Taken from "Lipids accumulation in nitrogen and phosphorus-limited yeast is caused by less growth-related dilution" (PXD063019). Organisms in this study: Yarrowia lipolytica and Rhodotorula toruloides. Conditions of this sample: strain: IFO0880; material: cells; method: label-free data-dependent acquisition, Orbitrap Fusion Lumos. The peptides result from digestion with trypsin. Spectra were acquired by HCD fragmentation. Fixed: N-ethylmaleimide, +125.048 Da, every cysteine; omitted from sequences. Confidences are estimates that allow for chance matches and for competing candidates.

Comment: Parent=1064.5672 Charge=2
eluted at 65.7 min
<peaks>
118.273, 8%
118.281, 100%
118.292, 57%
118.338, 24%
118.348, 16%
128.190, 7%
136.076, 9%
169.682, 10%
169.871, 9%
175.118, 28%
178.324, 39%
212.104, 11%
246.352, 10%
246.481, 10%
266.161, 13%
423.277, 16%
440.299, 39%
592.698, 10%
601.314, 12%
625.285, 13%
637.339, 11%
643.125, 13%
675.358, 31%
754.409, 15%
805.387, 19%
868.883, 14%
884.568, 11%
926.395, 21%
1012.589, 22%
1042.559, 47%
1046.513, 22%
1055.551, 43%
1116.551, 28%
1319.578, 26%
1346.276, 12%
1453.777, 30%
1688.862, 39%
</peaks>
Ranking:
#1 LGLRPTVFQPNTEWSQVR, uncertain, 60%
#2 anything else, uncertain, 40%
Fragment annotation: 1055.55: parent-H2O++ | 440.30: b4 | 1688.86: y14 | 675.36: y5 | 1453.78: b13 | 1116.55: y9 | 175.12: y1 | 1012.59: b9 | 423.28: b4-NH3